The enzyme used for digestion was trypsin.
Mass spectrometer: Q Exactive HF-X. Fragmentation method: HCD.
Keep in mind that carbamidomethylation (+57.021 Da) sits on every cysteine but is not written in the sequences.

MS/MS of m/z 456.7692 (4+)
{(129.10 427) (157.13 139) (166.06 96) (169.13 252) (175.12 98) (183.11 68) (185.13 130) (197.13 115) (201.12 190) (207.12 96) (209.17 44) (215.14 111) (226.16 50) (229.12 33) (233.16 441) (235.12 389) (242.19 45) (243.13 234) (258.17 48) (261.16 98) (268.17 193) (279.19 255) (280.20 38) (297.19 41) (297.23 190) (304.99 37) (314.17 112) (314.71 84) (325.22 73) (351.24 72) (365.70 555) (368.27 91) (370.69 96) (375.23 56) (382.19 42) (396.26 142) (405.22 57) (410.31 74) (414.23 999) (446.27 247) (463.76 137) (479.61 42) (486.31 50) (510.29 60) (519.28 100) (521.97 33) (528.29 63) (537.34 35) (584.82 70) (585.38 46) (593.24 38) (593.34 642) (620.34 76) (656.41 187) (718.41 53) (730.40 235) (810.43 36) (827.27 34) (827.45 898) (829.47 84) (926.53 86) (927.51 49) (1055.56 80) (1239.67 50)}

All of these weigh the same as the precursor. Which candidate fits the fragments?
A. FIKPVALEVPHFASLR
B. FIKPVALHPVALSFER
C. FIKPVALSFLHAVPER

Answer: A
Matching b and y ions: 20 for A, 12 for B and 12 for C.

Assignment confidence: very high, 99%
Peak identities:
internal AL-CO 157.13
internal PV-CO 169.13
y1 175.12
internal SL-H2O 183.11
internal AL 185.13
internal PV 197.13
internal SL 201.12
internal PH-CO 207.12
internal LE-CO 215.14
internal KP 226.16
internal EV 229.12
a2 233.16
internal PH 235.12
internal IK 242.19
internal LE 243.13
b2 261.16
internal PVA 268.17
internal ALE 314.17
internal KPV 325.22
y6(2+) 365.70
y3 375.23
internal PHF 382.19
internal KPVA 396.26
y7-H2O(2+) 405.22
y7(2+) 414.23
y4 446.27
y8(2+) 463.76
b4 486.31
internal PVALE 510.29
y9-H2O(2+) 519.28
y14(3+) 521.97
y9(2+) 528.29
y10(2+) 584.82
y5 593.34
y11(2+) 620.34
b6 656.41
y13(2+) 718.41
y6 730.40
y7-NH3 810.43
y7 827.45
y8 926.53
y9 1055.56
y11 1239.67